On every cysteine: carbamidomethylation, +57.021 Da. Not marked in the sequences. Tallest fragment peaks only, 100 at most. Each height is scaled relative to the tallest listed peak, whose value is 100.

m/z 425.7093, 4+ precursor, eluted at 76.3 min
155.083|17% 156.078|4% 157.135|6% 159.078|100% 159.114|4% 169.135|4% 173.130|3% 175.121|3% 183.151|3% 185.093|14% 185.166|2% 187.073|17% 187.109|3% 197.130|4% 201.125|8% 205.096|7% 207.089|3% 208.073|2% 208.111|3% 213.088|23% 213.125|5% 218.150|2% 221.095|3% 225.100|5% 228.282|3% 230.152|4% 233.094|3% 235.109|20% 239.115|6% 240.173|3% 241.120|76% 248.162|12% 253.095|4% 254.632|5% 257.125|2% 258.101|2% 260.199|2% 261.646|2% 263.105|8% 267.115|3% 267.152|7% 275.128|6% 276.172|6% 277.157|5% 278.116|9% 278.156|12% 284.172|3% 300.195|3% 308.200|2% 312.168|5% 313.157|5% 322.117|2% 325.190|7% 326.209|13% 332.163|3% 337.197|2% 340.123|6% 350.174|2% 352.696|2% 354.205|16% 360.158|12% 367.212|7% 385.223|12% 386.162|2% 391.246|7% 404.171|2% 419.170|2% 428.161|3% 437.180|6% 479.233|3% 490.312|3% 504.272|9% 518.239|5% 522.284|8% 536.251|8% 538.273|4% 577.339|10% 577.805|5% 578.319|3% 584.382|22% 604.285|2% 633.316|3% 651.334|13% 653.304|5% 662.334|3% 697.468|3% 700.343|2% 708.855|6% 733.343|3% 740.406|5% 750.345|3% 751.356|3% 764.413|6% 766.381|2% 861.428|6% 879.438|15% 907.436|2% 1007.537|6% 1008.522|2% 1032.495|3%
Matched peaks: 248.16 (y2); 385.22 (y3); 522.28 (y4); 261.65 (y4++); 764.41 (y6); 879.44 (y7); 1007.54 (y8); 504.27 (y8++); 577.81 (y9++); 651.33 (y10++); 708.86 (y11++); 187.07 (b2); 230.15 (y2-H2O); 367.21 (y3-H2O); 633.32 (y5-H2O); 861.43 (y7-H2O); 700.34 (y11-NH3++); 159.08 (a2); 360.16 (int(PDF)); 386.16 (int(EHH-H2O)); 404.17 (int(EHH)); 538.27 (int(DFFK))
Peptide: DAPDFFKDIEHHTK - 99%
PTMs: none
Chemical formula: C77H110N20O24
Theoretical neutral mass: 1698.8002 Da
Matched intensity: 34%
Cleavages seen: 10 of 13
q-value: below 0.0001

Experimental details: Source organism: Bombyx mori. Sample details: material: whole animal; time: egg, freshly laid (white); stage: egg. The proteins had been digested by trypsin. MS2 spectra: HCD, acquired on Orbitrap Exploris 480.